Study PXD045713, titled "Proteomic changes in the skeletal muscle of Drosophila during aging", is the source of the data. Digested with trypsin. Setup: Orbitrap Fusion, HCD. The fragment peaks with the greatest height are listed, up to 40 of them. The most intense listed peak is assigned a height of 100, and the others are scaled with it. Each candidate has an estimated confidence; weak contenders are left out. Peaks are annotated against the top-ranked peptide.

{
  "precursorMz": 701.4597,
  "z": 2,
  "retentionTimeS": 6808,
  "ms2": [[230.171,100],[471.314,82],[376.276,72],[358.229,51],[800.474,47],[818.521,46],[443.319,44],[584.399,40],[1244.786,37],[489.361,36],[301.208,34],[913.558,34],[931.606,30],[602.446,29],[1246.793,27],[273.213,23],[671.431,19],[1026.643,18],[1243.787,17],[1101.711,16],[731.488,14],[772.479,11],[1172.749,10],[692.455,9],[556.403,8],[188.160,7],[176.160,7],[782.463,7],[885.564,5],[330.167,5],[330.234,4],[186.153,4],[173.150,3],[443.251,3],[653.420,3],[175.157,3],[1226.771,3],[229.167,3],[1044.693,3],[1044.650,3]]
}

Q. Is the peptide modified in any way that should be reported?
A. Yes. Mods: a TMT 6/10/11-plex tag on the N-terminus and a TMT 6/10/11-plex tag on K9.

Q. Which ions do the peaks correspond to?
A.
m/z 376.276: y1
m/z 489.361: y2
m/z 602.446: y3
m/z 731.488: y4
m/z 818.521: y5
m/z 931.606: y6
m/z 1044.693: y7
m/z 1101.711: y8
m/z 301.208: b1
m/z 358.229: b2
m/z 471.314: b3
m/z 584.399: b4
m/z 671.431: b5
m/z 800.474: b6
m/z 913.558: b7
m/z 1026.643: b8
m/z 653.420: b5-H2O
m/z 782.463: b6-H2O
m/z 273.213: a1
m/z 330.234: a2
m/z 443.319: a3
m/z 556.403: a4
m/z 772.479: a6
m/z 885.564: a7
m/z 692.455: prec-H2O++
m/z 330.167: int. ISE
m/z 443.251: int. IISE
m/z 230.171: tag ion

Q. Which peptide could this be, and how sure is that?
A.
1. (tmt)-AGIISELLK(tmt) (0.99)